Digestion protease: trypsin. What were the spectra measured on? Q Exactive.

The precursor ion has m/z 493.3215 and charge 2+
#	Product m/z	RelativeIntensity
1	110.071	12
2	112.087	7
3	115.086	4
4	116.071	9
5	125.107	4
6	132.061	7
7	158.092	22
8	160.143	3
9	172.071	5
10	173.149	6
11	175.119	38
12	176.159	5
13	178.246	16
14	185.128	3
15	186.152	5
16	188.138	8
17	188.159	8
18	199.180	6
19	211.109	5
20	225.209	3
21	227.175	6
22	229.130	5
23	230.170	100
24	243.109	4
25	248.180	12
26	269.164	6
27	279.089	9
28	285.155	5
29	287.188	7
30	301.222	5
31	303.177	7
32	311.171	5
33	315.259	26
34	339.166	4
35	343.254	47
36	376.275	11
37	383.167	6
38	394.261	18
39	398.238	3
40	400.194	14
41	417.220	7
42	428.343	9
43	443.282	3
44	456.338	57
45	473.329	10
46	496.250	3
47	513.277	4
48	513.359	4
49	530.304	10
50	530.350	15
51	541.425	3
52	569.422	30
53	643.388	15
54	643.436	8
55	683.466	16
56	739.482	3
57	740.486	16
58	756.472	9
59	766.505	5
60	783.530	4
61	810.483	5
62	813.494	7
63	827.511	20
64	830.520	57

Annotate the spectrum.
  175.119 y_1+
  303.177 y_3+
  417.220 y_4+
  530.304 y_5+
  643.388 y_6+
  343.254 b_1+
  456.338 b_2+
  569.422 b_3+
  683.466 b_4+
  740.486 b_5+
  158.092 y_1-NH3+
  229.130 y_2-NH3+
  400.194 y_4-NH3+
  513.277 y_5-NH3+
  315.259 a_1+
  428.343 a_2+
  541.425 a_3+
  172.071 internal NG
  199.180 internal LL-CO
  227.175 internal LL
  243.109 internal NGA
  285.155 internal LNG
  398.238 internal LLNG
  112.087 imm(R-NH3)
  230.170 tag ion

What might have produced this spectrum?
[+229.1629]-LLLNGAR, almost certain

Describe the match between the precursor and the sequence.
theoretical_mz=493.3214; error=+0.1 ppm.

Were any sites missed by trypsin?
Zero.

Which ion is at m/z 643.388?
m/z 643.388: y_6+, the last 6 residues (LLNGAR), charge 1+.

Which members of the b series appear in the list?
b1, b2, b3, b4 and b5.